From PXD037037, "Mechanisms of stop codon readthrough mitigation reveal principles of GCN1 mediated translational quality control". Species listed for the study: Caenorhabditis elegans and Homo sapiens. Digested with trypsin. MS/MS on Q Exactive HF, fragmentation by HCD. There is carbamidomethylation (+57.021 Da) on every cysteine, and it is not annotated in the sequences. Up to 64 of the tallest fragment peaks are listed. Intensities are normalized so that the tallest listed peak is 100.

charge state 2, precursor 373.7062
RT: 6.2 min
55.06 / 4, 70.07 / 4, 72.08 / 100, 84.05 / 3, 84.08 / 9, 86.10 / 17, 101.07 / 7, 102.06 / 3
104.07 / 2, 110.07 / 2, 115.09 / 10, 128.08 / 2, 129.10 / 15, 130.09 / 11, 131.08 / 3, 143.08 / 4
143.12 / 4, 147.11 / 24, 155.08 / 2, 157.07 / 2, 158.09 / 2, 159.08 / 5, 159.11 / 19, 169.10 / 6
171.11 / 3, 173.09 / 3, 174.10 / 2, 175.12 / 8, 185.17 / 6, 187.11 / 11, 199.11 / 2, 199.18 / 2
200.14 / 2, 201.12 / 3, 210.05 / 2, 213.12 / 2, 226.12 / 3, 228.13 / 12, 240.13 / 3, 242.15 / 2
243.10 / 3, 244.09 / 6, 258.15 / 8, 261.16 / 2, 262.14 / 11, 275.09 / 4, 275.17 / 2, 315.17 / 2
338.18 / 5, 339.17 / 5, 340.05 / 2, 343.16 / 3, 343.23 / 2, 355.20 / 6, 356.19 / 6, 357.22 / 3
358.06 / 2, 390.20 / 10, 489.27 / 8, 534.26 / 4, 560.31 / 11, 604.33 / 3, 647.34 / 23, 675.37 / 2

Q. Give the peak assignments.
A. y1 (147.11), y2 (262.14), y3 (390.20), y4 (489.27), y5 (560.31), y6 (647.34), b2 (187.11), b3 (258.15), b4 (357.22), y1-H2O (129.10), y1-NH3 (130.09), b2-H2O (169.10), b3-H2O (240.13), a2 (159.11), int(SA-CO) (131.08), int(AV-CO) (143.12), int(SA) (159.08), int(AV) (171.11), int(VQ-CO) (200.14), int(VQ) (228.13), int(QD) (244.09), int(VQD) (343.16), imm(V) (72.08), imm(Q-NH3) (84.05), imm(K-NH3) (84.08), imm(Q) (101.07)

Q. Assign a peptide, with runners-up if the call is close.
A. VSAVQDK
Reliability: 99%

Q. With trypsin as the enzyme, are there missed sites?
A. None were missed.

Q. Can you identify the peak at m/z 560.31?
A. What appears at m/z 560.31 is y5, namely the last 5 residues (AVQDK), charge 1+.

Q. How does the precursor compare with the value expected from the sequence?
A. From the calculated m/z, 373.7058, an error of +1.1 ppm follows.